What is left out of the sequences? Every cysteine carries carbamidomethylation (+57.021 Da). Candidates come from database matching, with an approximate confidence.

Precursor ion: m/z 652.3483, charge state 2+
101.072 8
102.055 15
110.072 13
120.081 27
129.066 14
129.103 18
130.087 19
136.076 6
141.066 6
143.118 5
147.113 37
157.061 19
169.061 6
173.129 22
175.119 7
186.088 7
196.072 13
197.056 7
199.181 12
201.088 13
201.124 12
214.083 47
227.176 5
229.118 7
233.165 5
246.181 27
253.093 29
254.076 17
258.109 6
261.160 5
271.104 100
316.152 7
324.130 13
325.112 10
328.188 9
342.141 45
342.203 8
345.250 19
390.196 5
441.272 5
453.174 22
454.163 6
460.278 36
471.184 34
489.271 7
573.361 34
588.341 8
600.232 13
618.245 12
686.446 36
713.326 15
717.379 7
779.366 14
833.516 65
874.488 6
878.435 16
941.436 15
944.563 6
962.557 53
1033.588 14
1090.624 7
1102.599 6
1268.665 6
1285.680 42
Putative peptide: (+27.99)-QGGAEFLLDVVK - tentative
Measured neutral mass: 1302.682 Da
Explained peaks: y1 (147.113); y2 (246.181); y3 (345.250); y4 (460.278); y5 (573.361); y6 (686.446); y7 (833.516); y8 (962.557); y9 (1033.588); y10 (1090.624); b1 (157.061); b2 (214.083); b3 (271.104); b4 (342.141); b5 (471.184); y1-H2O (129.103); y1-NH3 (130.087); b2-H2O (196.072); b2-NH3 (197.056); b3-H2O (253.093); b3-NH3 (254.076); b4-H2O (324.130); b4-NH3 (325.112); b5-H2O (453.174); b7-H2O (713.326); b9-H2O (941.436); a1 (129.066); a2 (186.088); internal LL-CO (199.181); internal AE (201.088); internal LD-CO (201.124); internal LL (227.176); internal LD (229.118); internal FL-CO (233.165); internal GAE (258.109); internal FL (261.160); internal LDV (328.188); internal LLD (342.203); internal LLDV (441.272); internal FLLD (489.271); Imm-Q (101.072); Imm-E (102.055); Imm-F (120.081)

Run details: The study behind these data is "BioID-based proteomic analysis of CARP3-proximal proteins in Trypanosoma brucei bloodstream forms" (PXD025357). Sample origin: Trypanosoma brucei. Conditions of this sample: material: cells; time: bloodstream form. Digestion of the proteins employed trypsin. Recorded on Q Exactive. Fragment peaks have been charge-reduced to 1+ wherever their charge could be determined.